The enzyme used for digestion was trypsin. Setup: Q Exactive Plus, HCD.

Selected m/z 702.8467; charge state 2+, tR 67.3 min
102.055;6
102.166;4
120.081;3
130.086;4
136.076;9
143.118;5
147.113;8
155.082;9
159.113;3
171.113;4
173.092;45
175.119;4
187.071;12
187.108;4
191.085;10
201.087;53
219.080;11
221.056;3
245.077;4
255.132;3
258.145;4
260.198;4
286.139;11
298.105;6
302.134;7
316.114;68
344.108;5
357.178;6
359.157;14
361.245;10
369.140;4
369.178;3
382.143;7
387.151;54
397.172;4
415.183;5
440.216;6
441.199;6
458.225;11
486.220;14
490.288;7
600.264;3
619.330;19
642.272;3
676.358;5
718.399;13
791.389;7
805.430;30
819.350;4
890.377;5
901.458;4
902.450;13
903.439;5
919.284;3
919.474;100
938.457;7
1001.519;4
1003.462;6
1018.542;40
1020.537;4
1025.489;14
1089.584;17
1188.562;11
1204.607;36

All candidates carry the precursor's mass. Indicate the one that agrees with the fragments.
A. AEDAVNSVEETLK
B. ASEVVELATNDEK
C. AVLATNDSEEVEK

AEDAVNSVEETLK, choice A. For the b and y ions, the match counts are 16 for A, 1 for B and 2 for C.

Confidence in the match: firm, 99%
Peaks accounted for:
919.474 y8
316.114 b3
387.151 b4
201.087 b2
173.092 a2
1018.542 y9
1204.607 y11
805.430 y7
619.330 y5
1089.584 y10
486.220 b5
359.157 a4
902.450 y8-NH3
718.399 y6
187.071 internal-DA
286.139 internal-DAV
458.225 a5
361.245 y3
147.113 y1
490.288 y4
102.055 immonium E
298.105 b3-H2O
143.118 internal-AV-CO
415.183 internal-EDAV
1001.519 y9-NH3
260.198 y2
130.086 y1-NH3
171.113 internal-AV
245.077 internal-ED
369.140 b4-H2O
187.108 internal-SV
901.458 y8-H2O
600.264 b6
159.113 internal-SV-CO
Probably co-isolated: M(ox)AYSFDSTALER (2+), giving y1 175.119, b2 219.080, b3 382.143, y7 791.389, y8 938.457, y9 1025.489